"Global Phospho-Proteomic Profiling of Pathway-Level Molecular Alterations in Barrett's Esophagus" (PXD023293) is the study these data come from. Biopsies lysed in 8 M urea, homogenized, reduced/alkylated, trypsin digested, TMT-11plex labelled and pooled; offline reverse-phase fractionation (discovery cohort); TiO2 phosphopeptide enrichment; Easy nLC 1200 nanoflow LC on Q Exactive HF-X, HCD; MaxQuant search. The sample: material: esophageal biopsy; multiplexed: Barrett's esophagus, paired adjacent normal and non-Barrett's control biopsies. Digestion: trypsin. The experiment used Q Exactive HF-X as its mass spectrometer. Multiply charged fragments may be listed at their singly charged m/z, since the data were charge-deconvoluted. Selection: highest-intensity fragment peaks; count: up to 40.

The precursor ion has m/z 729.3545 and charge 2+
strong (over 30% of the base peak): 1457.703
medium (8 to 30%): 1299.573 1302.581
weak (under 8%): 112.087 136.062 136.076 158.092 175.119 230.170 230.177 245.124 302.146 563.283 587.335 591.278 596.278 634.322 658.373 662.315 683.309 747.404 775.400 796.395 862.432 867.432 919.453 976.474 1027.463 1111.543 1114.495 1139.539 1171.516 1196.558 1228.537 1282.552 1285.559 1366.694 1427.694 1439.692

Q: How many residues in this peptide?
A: The peptide is 13 residues long.

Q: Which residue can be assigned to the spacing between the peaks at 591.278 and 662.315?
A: Delta = 71.037; match: alanine (A) (residue mass 71.037).

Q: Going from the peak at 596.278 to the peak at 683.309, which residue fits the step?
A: Difference 87.031, in line with serine (S) (residue mass 87.032).

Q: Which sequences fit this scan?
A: {"[TMT6plex]-GGSC[Carbamidomethyl]AISGGYGSR": 0.99}

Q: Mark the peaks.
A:
112.087	R-NH3 immonium
136.076	Y immonium
158.092	y1-NH3
175.119	y1
230.170	whole tag
245.124	y2-NH3
302.146	y3-NH3
563.283	a4
591.278	b4
596.278	y6
634.322	a5
662.315	b5
683.309	y7
747.404	a6
775.400	b6
796.395	y8
862.432	b7
867.432	y9
919.453	b8
976.474	b9
1027.463	y10
1111.543	a10
1114.495	y11
1139.539	b10
1171.516	y12
1196.558	b11
1457.703	parent

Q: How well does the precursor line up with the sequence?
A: Compared with the calculated m/z (729.3539), the error amounts to +0.9 ppm.

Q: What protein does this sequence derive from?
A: Keratin, type II cytoskeletal 6A (KRT6A, P02538), residues 74 to 86; it is shared, with other genes numbering 2.

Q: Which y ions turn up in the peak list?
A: y1, y6, y7, y8, y9, y10, y11 and y12.

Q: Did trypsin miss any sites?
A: Zero.